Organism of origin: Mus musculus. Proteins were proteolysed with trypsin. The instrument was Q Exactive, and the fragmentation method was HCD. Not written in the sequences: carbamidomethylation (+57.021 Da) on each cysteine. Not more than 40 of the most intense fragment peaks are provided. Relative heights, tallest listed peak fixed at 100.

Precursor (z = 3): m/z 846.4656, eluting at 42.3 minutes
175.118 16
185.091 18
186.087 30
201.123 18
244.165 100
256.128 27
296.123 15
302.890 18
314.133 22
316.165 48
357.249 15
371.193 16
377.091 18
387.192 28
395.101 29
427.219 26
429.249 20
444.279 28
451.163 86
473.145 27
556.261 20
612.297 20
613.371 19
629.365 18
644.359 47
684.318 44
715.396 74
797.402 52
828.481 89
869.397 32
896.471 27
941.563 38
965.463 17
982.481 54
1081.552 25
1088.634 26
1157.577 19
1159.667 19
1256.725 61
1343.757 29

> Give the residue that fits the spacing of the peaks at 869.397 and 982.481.
Subtraction gives 113.084, which matches the residue mass of leucine or isoleucine (L/I) (113.084).

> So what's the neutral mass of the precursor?
A neutral mass of 2536.375 Da follows from (m/z − 1.00728) × 3.

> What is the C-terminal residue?
K (lysine).

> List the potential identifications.
ANPSELEQIVLSPAFILAAESLPK
Match probability: 99%
Runners-up: nothing close

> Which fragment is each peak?
244.165 y2; 828.481 y8; 715.396 y7; 1256.725 y12; 982.481 b9; 316.165 internal PAF; 644.359 y6; 684.318 internal PSELEQ; 941.563 y9; 869.397 b8; 186.087 b2; 1343.757 y13; 444.279 y4; 256.128 internal SPA; 1088.634 y10; 427.219 internal PSEL; 1081.552 b10; 314.133 internal PSE; 429.249 internal PAFI; 556.261 internal PSELE; 612.297 b6; 613.371 internal PAFILA; 1159.667 y11; 201.123 internal LS; 185.091 internal PS; 965.463 b9-NH3; 371.193 internal LEQ; 296.123 internal PSE-H2O; 357.249 y3

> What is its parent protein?
Collagen alpha-3(VI) chain (Col6a3, E9PWQ3), residues 977 to 1000.

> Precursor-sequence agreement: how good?
Calculated m/z: 846.4669; error: -1.5 ppm.

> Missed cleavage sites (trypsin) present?
No, none.